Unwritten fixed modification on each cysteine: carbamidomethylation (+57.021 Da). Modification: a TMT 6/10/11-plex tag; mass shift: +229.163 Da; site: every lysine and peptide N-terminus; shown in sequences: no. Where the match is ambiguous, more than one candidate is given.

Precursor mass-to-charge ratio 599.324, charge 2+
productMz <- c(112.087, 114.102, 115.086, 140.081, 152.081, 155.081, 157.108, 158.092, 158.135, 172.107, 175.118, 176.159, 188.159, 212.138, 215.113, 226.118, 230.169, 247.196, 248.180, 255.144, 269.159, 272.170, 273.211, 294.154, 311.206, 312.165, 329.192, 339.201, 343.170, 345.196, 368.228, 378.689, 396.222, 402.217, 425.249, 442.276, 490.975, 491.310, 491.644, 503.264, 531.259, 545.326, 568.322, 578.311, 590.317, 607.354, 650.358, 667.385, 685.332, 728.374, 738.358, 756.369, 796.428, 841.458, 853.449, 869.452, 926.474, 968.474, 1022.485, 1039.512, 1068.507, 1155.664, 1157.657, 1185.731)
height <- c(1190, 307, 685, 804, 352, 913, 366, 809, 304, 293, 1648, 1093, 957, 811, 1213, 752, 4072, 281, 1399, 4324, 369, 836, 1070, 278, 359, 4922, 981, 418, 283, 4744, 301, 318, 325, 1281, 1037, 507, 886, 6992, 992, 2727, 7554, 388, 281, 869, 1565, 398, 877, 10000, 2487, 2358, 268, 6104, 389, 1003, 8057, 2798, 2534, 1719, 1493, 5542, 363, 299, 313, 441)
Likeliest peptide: DGEPGALGPR
Estimated confidence: 0.99
Modifications: only the fixed ones | Chemical formula: C48[13C]4H85N14[15N]O17 | Species: Nematostella vectensis | Order not fixed by the main ion series: P4-G5
Explained peaks:
  112.087 imm(R-NH3)
  155.081 PG internal
  157.108 y1-H2O
  158.092 y1-NH3
  175.118 y1
  226.118 PGA internal
  230.169 whole tag
  255.144 y2-NH3
  272.170 y2
  312.165 y3-NH3
  329.192 y3
  339.201 PGAL internal
  345.196 b1
  396.222 PGALG internal
  402.217 b2
  425.249 y4-NH3
  442.276 y4
  503.264 a3
  531.259 b3
  590.317 parent-H2O(2+)
  650.358 y7-NH3
  667.385 y7
  685.332 b5
  728.374 a6
  738.358 b6-H2O
  756.369 b6
  796.428 y8
  841.458 a7
  853.449 y9
  869.452 b7
  926.474 b8

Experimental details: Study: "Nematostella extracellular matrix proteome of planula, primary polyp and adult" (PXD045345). The sample was prepared from Nematostella vectensis. Conditions of this sample: material: decellularized mesoglea (extracellular matrix). Digestion protease: trypsin. Spectra were acquired on Q Exactive.